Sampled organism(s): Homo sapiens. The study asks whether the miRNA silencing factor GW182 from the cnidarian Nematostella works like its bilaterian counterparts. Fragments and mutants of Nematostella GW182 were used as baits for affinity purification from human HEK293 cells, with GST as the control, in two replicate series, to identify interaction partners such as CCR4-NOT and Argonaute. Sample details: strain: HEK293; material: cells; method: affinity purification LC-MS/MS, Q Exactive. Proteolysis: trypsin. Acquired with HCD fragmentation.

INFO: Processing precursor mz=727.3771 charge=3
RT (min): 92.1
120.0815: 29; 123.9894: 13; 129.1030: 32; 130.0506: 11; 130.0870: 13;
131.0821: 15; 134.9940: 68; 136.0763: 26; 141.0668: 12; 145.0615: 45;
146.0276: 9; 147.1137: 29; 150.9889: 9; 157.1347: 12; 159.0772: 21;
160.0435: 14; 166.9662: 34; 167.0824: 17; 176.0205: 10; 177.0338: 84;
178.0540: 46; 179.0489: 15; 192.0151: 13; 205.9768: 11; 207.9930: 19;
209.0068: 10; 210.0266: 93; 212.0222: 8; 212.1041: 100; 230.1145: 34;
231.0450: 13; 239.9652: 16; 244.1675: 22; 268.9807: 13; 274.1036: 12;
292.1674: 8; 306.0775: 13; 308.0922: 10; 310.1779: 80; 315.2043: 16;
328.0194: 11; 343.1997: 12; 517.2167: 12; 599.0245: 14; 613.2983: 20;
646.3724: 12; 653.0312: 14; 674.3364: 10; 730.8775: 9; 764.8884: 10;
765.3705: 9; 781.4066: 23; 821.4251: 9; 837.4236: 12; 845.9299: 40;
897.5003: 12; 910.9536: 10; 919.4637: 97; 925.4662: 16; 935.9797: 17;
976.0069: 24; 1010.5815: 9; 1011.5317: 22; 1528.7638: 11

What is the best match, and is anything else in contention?
ASALFETIRHEAQLSTDYK
Match confidence: near certain
Could also be: nothing close

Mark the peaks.
147.11 [y1], 310.18 [y2], 925.47 [y8], 674.34 [y11^2+], 730.88 [y12^2+], 781.41 [y13^2+], 845.93 [y14^2+], 919.46 [y15^2+], 976.01 [y16^2+], 1011.53 [y17^2+], 159.08 [b2], 230.11 [b3], 343.20 [b4], 935.98 [b17^2+], 129.10 [y1-18], 130.09 [y1-17], 292.17 [y2-18], 837.42 [y14-17^2+], 910.95 [y15-17^2+], 141.07 [b2-18], 212.10 [b3-18], 131.08 [a2], 315.20 [a4], 120.08 [immonium F], 136.08 [immonium Y]

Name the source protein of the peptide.
Tetratricopeptide repeat protein 28 (TTC28, Q96AY4), residues 1143 to 1161.

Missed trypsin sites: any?
Number missed: 1, directly after R9.